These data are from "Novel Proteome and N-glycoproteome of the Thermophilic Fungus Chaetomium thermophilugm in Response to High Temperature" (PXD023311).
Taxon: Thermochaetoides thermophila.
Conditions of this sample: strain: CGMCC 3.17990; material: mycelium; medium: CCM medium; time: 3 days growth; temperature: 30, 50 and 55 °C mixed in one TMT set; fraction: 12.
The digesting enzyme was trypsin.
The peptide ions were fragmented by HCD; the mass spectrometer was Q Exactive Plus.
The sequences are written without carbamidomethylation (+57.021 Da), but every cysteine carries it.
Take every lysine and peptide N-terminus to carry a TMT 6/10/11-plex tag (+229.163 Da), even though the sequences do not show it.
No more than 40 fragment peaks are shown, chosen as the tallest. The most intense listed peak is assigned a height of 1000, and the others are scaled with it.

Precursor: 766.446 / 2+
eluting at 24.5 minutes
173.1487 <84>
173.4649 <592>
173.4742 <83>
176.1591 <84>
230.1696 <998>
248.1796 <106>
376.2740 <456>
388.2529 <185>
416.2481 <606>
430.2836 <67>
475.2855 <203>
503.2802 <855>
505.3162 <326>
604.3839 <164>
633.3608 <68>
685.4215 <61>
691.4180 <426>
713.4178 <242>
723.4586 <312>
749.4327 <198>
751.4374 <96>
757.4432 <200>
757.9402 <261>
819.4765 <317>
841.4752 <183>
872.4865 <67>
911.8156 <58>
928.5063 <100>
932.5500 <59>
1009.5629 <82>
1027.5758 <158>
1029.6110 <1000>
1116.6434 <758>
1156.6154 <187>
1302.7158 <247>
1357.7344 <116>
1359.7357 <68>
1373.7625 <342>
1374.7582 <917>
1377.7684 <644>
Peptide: WSPIQSVEK
Estimated confidence: 0.99
Molecular formula: C65[13C]8H116N14[15N]2O19; Calculated mass: 1530.8812 Da; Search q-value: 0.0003; Observed mass: 1530.877 Da
Peak assignments: y7 = 1029.61, whole tag = 230.17, b2 = 503.28, y8 = 1116.64, b1 = 416.25, y1 = 376.27, y4 = 691.42, y2 = 505.32, y5 = 819.48, prec-18^2+ iso1 = 757.94, b4 = 713.42, a2 = 475.29, prec-18^2+ = 757.44, b8 = 1156.62, a1 = 388.25, b5 = 841.48, y3 = 604.38, b7 = 1027.58, b6 = 928.51, b7-18 = 1009.56, a4 = 685.42, y6 = 932.55